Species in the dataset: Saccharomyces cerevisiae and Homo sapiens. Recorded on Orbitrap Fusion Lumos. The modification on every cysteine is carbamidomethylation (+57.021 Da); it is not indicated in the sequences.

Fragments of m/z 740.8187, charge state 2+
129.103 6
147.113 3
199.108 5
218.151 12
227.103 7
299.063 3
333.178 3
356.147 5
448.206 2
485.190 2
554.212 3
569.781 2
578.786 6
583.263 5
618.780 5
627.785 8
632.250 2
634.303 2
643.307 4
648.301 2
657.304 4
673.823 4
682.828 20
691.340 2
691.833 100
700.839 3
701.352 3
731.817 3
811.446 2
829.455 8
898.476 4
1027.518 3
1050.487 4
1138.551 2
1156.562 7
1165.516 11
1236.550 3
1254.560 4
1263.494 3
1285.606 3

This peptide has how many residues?
Number of residues: 12.

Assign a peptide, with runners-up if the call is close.
1. PEEES(+79.97)PRKDDAK, probability 99%

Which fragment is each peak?
y_1 147.113 | y_2 218.151 | y_3 333.178 | y_4 448.206 | y_7 829.455 | b_2 227.103 | b_3 356.147 | b_4 485.190 | b_10 1263.494 | b_10^2 632.250 | y_1-H2O 129.103 | y_7-H2O 811.446 | y_8-H3PO4 898.476 | y_9-H3PO4 1027.518 | y_10-H3PO4 1156.562 | y_10-H3PO4^2 578.786 | y_11-H3PO4 1285.606 | y_11-H3PO4^2 643.307 | b_5-H3PO4 554.212 | b_9-H3PO4 1050.487 | b_10-H3PO4 1165.516 | b_10-H3PO4^2 583.263 | b_11-H3PO4 1236.550 | b_11-H3PO4^2 618.780 | a_2 199.108 | prec-H3PO4^2 691.833 | prec-H2O^2 731.817

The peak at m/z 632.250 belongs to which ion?
The peak at m/z 632.250 belongs to b_10^2, i.e. the first 10 residues (PEEESPRKDD), charge 2+.

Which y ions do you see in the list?
y1, y2, y3, y4 and y7.